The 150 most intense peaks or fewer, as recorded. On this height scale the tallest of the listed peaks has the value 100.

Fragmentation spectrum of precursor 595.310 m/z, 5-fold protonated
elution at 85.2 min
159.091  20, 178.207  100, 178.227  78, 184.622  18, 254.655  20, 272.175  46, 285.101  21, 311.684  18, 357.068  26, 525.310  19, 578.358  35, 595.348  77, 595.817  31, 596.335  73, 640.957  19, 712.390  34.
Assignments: [(159.091, "immonium W"), (254.655, "y4++"), (272.175, "y2"), (712.390, "y6")]
Best hit: IWPEIK[GG]VPRPDALDNESWGFVHPR
Confidence in the match: 0.60
Runners-up: none
Observed mass: 2971.514 Da

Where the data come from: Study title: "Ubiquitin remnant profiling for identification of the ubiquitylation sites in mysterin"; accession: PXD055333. Species of origin: Homo sapiens. Sample details: strain: HEK293T; material: cells; genotype: mysterin RING finger and RZ finger mutant (H4014N/H4509A) overexpression; extract: K-ε-GG ubiquitin remnant peptide enrichment. enzyme=trypsin. Instrument = Orbitrap Fusion Lumos; fragmentation = HCD.